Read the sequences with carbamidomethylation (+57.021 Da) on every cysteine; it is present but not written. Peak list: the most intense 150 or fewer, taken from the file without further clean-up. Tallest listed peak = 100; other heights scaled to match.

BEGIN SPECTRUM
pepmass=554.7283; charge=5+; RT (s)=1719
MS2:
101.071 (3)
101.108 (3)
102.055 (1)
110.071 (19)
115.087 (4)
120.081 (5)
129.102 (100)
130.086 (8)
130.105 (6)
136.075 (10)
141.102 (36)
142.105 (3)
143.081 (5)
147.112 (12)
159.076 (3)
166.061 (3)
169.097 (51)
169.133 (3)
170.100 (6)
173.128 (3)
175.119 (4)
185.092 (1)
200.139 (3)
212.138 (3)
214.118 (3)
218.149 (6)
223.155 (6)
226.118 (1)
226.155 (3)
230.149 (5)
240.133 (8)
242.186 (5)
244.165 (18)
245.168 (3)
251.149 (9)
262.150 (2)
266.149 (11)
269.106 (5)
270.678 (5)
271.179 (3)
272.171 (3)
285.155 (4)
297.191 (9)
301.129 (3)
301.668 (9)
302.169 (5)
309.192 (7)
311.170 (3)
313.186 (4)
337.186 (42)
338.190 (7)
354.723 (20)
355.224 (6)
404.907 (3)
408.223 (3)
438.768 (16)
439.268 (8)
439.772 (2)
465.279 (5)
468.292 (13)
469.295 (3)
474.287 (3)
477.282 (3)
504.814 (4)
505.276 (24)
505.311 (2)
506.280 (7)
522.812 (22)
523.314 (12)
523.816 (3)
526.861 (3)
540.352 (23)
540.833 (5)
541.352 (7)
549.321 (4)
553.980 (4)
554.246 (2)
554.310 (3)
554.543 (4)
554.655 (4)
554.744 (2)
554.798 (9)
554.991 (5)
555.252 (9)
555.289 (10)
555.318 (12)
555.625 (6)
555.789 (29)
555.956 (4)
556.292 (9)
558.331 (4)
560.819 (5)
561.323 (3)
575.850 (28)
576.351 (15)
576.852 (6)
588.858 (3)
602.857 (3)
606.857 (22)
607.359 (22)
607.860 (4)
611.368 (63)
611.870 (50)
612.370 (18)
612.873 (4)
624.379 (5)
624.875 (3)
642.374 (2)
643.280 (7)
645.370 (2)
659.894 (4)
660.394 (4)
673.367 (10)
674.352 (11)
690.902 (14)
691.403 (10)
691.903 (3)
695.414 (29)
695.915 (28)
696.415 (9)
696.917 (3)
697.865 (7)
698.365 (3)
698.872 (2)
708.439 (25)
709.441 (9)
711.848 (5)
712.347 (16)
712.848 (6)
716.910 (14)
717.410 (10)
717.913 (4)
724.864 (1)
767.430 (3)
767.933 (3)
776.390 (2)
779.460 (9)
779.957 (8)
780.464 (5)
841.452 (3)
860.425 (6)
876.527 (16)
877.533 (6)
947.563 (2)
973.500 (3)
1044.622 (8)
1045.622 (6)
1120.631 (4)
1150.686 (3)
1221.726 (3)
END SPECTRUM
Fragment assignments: 147.112 y(1) | 244.165 y(2) | 540.352 y(5) | 270.678 y(5)^2+ | 708.439 y(7) | 354.723 y(7)^2+ | 876.527 y(9) | 438.768 y(9)^2+ | 947.563 y(10) | 474.287 y(10)^2+ | 1044.622 y(11) | 522.812 y(11)^2+ | 558.331 y(12)^2+ | 606.857 y(13)^2+ | 404.907 y(13)^3+ | 642.374 y(14)^2+ | 690.902 y(15)^2+ | 504.814 b(10)^2+ | 1150.686 b(12) | 575.850 b(12)^2+ | 1221.726 b(13) | 611.368 b(13)^2+ | 659.894 b(14)^2+ | 695.414 b(15)^2+ | 779.460 b(17)^2+ | 129.102 y(1)-H2O | 130.086 y(1)-NH3 | 226.155 y(2)-H2O | 226.118 b(2)-H2O | 602.857 b(13)-NH3^2+ | 101.108 a(1) | 214.118 AAA internal | 240.133 AAP internal | 266.149 PAP internal | 285.155 AAAA internal | 297.191 PAK internal | 311.170 AAAP internal | 313.186 VAAA internal | 337.186 APAP internal | 465.279 PAPAK internal | 505.276 PAPAPA internal | 130.105 y(1)-H2O M+1 | 245.168 y(2) M+1 | 271.179 y(5)^2+ M+1 | 338.190 APAP internal M+1 | 355.224 y(7)^2+ M+1 | 439.268 y(9)^2+ M+1 | 439.772 y(9)^2+ M+2 | 505.311 b(10)^2+ M+1 | 506.280 PAPAPA internal M+1 | 523.314 y(11)^2+ M+1 | 523.816 y(11)^2+ M+2 | 541.352 y(5) M+1 | 576.351 b(12)^2+ M+1 | 576.852 b(12)^2+ M+2 | 607.359 y(13)^2+ M+1 | 607.860 y(13)^2+ M+2 | 611.870 b(13)^2+ M+1 | 612.370 b(13)^2+ M+2 | 612.873 b(13)^2+ M+3 | 660.394 b(14)^2+ M+1 | 691.403 y(15)^2+ M+1 | 691.903 y(15)^2+ M+2 | 695.915 b(15)^2+ M+1 | 696.415 b(15)^2+ M+2 | 696.917 b(15)^2+ M+3 | 709.441 y(7) M+1 | 779.957 b(17)^2+ M+1 | 780.464 b(17)^2+ M+2 | 877.533 y(9) M+1 | 1045.622 y(11) M+1
Best hit: KDVKKPVAAAAAAPAPAPAPAPAPAPAKPK [0.99]
Molecular formula: C128H213N35O33; Calculated monoisotopic mass: 2768.6065 Da; Share of listed intensity explained: 63%; From protein: Myosin light chain 1/3, skeletal muscle isoform (MYL1, P05976); Position in protein: 5-34; Observed mass: 2768.605 Da; Order not fixed by the main ion series: K1-A10, P22-A23, P24-A25, P26-K28

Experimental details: The sample is from Homo sapiens. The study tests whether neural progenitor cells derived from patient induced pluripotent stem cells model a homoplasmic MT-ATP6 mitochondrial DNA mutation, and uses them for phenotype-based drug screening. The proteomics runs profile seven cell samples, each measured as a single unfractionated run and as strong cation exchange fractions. Proteins were digested with trypsin. Tandem mass spectra were obtained by HCD.